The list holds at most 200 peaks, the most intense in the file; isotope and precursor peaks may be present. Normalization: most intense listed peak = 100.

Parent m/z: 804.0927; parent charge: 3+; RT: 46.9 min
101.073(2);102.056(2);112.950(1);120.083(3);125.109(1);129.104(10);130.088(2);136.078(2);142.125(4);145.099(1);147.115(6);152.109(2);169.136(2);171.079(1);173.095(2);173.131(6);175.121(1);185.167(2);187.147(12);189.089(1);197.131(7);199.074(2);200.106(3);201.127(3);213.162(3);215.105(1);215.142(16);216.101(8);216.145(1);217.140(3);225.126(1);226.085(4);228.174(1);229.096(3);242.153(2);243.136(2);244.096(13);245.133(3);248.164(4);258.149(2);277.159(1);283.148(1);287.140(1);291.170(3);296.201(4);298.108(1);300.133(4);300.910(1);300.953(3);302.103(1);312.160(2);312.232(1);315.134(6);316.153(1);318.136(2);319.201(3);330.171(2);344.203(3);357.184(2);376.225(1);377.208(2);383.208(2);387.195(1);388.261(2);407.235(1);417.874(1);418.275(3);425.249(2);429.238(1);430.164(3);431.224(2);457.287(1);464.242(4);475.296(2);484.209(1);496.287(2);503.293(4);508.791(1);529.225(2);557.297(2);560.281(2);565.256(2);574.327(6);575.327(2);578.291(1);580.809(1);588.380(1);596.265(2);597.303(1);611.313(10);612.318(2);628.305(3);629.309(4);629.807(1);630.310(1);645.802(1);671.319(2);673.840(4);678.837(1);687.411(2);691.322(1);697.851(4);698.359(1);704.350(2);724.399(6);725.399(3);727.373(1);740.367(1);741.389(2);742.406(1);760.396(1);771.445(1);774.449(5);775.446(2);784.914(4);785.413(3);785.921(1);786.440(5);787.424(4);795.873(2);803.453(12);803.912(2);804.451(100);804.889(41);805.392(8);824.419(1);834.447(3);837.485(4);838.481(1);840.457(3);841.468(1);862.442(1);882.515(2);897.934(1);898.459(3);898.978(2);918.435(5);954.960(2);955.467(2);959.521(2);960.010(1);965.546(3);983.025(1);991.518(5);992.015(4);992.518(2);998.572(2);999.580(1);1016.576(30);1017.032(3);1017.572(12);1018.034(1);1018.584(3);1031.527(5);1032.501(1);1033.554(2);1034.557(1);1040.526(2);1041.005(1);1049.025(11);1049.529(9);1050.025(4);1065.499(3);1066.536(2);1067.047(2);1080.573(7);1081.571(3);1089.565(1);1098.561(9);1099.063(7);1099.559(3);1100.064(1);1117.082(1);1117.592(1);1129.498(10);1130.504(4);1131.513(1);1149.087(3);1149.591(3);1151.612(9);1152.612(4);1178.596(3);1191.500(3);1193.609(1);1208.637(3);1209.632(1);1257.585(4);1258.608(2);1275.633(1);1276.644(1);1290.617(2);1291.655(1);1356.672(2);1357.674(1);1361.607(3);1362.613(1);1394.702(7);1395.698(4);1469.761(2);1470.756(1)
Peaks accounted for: 101.073 Q immonium, 102.056 E immonium, 129.104 y1-H2O, 130.088 y1-NH3, 136.078 Y immonium, 147.115 y1, 187.147 a2, 197.131 b2-H2O, 215.142 b2, 216.145 b2 13C, 291.170 y3, 296.201 b3-H2O, 302.103 int(DGE), 312.232 int(VVL), 315.134 int(GEQ), 316.153 int(TVD), 357.184 int(EQV), 429.238 b4, 430.164 int(DGEQ), 565.256 y10 2+, 678.837 y12 2+, 784.914 y14 2+, 785.413 y14 2+ 13C, 785.921 y14 2+ 13C2, 824.419 b8-H2O, 834.447 y15 2+, 991.518 y18 2+, 992.015 y18 2+ 13C, 992.518 y18 2+ 13C2, 1017.032 y19-CH4SO 2+, 1049.025 y19 2+, 1049.529 y19 2+ 13C, 1050.025 y19 2+ 13C2, 1065.499 y10-CH4SO, 1089.565 y20-H2O 2+, 1098.561 y20 2+, 1099.063 y20 2+ 13C, 1099.559 y20 2+ 13C2, 1100.064 y20 2+ 13C3, 1117.082 y21-CH4SO 2+, 1117.592 y21-CH4SO 2+ 13C, 1129.498 y10, 1130.504 y10 13C, 1131.513 y10 13C2, 1149.087 y21 2+, 1149.591 y21 2+ 13C, 1257.585 y11, 1356.672 y12, 1357.674 y12 13C, 1469.761 y13, 1470.756 y13 13C
Interpretation: LTVDGEQVVLVKPTTYM[Oxidation]NDSGK
ID confidence: good, 90%
Not ruled out: nothing close
Precursor error: +19.3 ppm | Explained intensity: 26% | Order not fixed by the main ion series: G5-Q7, P13-D19, S20-G21
Likely co-fragmented peptide: TSELFISNDQGELR (2+, m/z 804.91): 175.121 y1, 189.089 b2, 318.136 b3, 578.291 b5, 918.435 y8, 1031.527 y9, 1178.596 y10

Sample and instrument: Sample conditions: material: bacterial cells; medium: meat simulation medium; time: exponential growth phase. Protein digestion was performed with trypsin. Which instrument and fragmentation? Q Exactive HF-X and HCD.